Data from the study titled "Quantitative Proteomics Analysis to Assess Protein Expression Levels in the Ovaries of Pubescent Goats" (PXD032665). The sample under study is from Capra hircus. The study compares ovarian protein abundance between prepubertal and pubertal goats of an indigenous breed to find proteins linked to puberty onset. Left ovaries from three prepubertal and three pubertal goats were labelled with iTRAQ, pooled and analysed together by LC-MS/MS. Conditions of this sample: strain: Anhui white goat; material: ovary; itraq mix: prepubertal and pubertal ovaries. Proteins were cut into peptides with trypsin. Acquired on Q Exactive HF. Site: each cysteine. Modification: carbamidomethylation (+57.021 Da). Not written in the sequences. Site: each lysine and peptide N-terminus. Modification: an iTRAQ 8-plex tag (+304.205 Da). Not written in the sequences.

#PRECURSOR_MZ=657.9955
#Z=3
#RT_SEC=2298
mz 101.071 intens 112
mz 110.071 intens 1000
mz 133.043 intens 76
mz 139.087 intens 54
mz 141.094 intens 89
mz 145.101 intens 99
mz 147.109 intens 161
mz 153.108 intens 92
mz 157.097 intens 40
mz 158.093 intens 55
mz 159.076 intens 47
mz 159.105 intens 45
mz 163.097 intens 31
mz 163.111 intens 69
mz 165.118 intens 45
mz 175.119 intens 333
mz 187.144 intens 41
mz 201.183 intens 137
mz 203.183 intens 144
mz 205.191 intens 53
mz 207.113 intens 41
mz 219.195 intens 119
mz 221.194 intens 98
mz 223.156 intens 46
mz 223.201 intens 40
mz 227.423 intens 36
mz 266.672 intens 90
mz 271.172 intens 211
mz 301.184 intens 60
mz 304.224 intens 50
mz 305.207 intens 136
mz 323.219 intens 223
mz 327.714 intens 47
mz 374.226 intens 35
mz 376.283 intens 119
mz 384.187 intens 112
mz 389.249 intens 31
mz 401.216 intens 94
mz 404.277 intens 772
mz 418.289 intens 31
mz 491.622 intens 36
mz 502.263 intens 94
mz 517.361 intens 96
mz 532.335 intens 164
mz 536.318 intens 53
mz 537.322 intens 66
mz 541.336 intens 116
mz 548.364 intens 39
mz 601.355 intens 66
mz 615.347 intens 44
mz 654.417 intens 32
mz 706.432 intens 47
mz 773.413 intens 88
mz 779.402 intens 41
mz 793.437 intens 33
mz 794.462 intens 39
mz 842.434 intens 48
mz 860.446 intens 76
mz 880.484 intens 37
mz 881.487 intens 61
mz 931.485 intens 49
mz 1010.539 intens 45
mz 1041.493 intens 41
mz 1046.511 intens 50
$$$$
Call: VQCSFDASGTLTPER
Certainty: high, 99%
Modifications: only the fixed ones; Elemental formula: C76[13C]7H134N23[15N]O29S; Theoretical neutral mass: 1970.9674 Da; Backbone bonds with an ion: 11 of 14; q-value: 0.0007
Peak annotations: 101.071 immonium Q; 133.043 immonium C(cam); 158.093 y1-17; 175.119 y1; 376.283 a1; 384.187 y3-17; 401.216 y3; 404.277 b1; 502.263 y4; 532.335 b2; 615.347 y5; 773.413 y7; 779.402 b4; 842.434 y8-18; 860.446 y8; 931.485 y9; 1041.493 b6; 1046.511 y10